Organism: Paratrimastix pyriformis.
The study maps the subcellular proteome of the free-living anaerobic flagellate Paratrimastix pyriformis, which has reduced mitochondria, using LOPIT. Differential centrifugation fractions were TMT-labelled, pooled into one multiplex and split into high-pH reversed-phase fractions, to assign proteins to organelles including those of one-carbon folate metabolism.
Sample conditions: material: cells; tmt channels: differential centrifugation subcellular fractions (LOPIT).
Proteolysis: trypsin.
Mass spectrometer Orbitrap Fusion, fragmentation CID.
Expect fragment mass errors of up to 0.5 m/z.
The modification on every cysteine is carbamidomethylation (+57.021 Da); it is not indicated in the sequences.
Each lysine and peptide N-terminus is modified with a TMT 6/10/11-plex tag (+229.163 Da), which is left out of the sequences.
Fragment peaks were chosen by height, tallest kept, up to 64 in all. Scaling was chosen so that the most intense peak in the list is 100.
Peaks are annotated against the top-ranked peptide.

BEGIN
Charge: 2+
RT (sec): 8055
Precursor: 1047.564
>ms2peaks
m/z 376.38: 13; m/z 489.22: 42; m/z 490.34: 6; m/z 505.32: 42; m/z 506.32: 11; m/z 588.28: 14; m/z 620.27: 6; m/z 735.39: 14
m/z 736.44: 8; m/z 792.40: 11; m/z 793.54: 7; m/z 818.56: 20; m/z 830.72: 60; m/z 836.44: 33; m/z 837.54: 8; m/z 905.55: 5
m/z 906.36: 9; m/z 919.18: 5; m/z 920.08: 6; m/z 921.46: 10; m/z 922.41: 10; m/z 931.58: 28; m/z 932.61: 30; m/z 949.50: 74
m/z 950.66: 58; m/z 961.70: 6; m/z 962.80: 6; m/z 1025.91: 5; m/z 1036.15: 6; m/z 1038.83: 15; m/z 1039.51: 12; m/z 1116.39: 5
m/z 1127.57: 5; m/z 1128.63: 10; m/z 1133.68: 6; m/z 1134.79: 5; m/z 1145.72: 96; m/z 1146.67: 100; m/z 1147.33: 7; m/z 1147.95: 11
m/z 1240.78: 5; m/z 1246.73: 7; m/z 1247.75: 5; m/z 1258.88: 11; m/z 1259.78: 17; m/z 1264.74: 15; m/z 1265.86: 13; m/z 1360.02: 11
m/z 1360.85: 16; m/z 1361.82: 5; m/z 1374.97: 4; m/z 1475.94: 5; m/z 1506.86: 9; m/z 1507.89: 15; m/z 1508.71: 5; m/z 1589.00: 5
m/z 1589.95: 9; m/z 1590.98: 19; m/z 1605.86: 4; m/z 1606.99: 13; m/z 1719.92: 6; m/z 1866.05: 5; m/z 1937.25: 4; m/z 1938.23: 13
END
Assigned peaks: y1 (376.38); y2 (505.32); y3 (620.27); y5 (830.72); y6 (961.70); y8 (1145.72); y9 (1258.88); y11 (1506.86); y12 (1605.86); b3 (489.22); b4 (588.28); b5 (735.39); b6 (836.44); b7 (949.50); b9 (1133.68); b10 (1264.74); b13 (1589.95); y8-H2O (1127.57); y8-NH3 (1128.63); y9-H2O (1240.78); y12-NH3 (1589.00); b6-H2O (818.56); b7-H2O (931.58); b10-H2O (1246.73); a7 (921.46); p-H2O²⁺ (1038.83); p-NH3²⁺ (1039.51); b3 isotope (490.34); y2 isotope (506.32); b5 isotope (736.44); b6 isotope (837.54); b9 isotope (1134.79); b10-H2O isotope (1247.75); b10 isotope (1265.86)
Possible identities:
1. GSDVFTLPSMPIDEK (99%)
PTMs: only the fixed ones
Calculated mass: 2093.1120 Da
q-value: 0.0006
Precursor neutral mass: 2093.113 Da
Residues the ladder does not order: G1-D3, P8-S9, P11-I12